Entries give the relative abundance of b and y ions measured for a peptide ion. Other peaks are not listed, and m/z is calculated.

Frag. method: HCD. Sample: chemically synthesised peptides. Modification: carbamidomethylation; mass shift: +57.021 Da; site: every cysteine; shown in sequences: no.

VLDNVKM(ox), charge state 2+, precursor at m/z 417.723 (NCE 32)
166.053 170 y(1)+
213.160 260 b(2)+
294.148 999 y(2)+
393.217 250 y(3)+
442.230 220 b(4)+
507.260 290 y(4)+
622.286 889 y(5)+
735.371 430 y(6)+

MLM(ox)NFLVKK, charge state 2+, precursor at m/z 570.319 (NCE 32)
147.113 799 y(1)+
245.132 490 b(2)+
275.208 629 y(2)+
374.276 240 y(3)+
392.167 190 b(3)+
448.257 260 y(7)++
487.360 220 y(4)+
504.799 719 y(8)++
634.429 170 y(5)+
653.279 200 b(5)+
748.472 549 y(6)+
766.363 120 b(6)+
895.507 999 y(7)+
1008.591 220 y(8)+

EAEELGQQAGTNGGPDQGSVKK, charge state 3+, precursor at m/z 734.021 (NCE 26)
201.087 70 b(2)+
275.208 20 y(2)+
330.130 50 b(3)+
429.738 20 y(8)++
459.172 60 b(4)+
486.759 20 y(10)++
518.330 20 y(5)+
543.781 20 y(11)++
572.256 40 b(5)+
594.304 20 y(12)++
622.815 100 y(13)++
646.388 50 y(6)+
658.334 140 y(14)++
722.363 150 y(15)++
786.392 80 y(16)++
814.903 999 y(17)++
858.468 30 y(8)+
871.445 360 y(18)++
915.489 20 y(9)+
935.966 170 y(19)++
972.511 40 y(10)+
1000.488 130 y(20)++
1036.006 10 y(21)++
1086.554 20 y(11)+
1244.623 30 y(13)+
1315.660 20 y(14)+

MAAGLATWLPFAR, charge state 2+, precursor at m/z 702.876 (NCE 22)
175.119 50 y(1)+
203.085 130 b(2)+
246.156 10 y(2)+
274.122 130 b(3)+
331.143 140 b(4)+
393.224 20 y(3)+
444.228 330 b(5)+
490.277 759 y(4)+
515.265 280 b(6)+
601.838 130 y(11)++
603.361 450 y(5)+
616.312 130 b(7)+
637.356 50 y(12)++
789.441 490 y(6)+
802.392 160 b(8)+
890.488 789 y(7)+
915.476 240 b(9)+
961.525 999 y(8)+
1074.609 120 y(9)+
1131.631 230 y(10)+
1202.668 140 y(11)+
1273.705 30 y(12)+

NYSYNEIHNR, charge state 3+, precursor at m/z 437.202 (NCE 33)
175.119 390 y(1)+
213.614 250 y(3)++
270.156 110 y(4)++
278.114 180 b(2)+
289.162 430 y(2)+
365.146 60 b(3)+
391.699 290 y(6)++
426.221 999 y(3)+
473.230 350 y(7)++
516.747 220 y(8)++
539.305 460 y(4)+
668.347 370 y(5)+
782.390 549 y(6)+
945.454 80 y(7)+

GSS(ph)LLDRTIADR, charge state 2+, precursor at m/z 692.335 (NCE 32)
175.119 999 y(1)+
290.146 50 y(2)+
361.183 90 y(3)+
366.212 849 y(6)++
423.725 130 y(7)++
474.267 60 y(4)+
480.267 140 y(8)++
536.809 380 y(9)++
575.315 200 y(5)+
731.416 30 y(6)+
1209.551 50 b(11)+

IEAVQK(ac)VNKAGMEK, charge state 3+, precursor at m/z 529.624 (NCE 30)
147.113 60 y(1)+
243.134 260 b(2)+
276.155 30 y(2)+
314.171 60 b(3)+
407.196 20 y(3)+
464.217 50 y(4)+
523.787 50 y(9)++
535.254 50 y(5)+
587.816 180 y(10)++
637.350 190 y(11)++
672.869 999 y(12)++
737.390 539 y(13)++
777.392 110 y(7)+
876.461 100 y(8)+
1046.566 100 y(9)+
1174.625 40 y(10)+

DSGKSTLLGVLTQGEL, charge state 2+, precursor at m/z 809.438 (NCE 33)
132.102 450 y(1)+
203.066 120 b(2)+
261.145 170 y(2)+
318.166 210 y(3)+
388.183 420 b(4)+
401.719 40 b(8)++
430.230 160 b(9)++
446.225 679 y(4)+
475.215 250 b(5)+
479.764 350 b(10)++
536.306 120 b(11)++
547.272 579 y(5)+
576.262 260 b(6)+
586.830 330 b(12)++
660.356 360 y(6)+
679.370 330 b(14)++
689.346 549 b(7)+
759.425 60 y(7)+
802.430 629 b(8)+
816.446 90 y(8)+
859.452 759 b(9)+
929.530 100 y(9)+
958.520 999 b(10)+
1071.604 310 b(11)+
1172.652 110 b(12)+
1300.711 40 b(13)+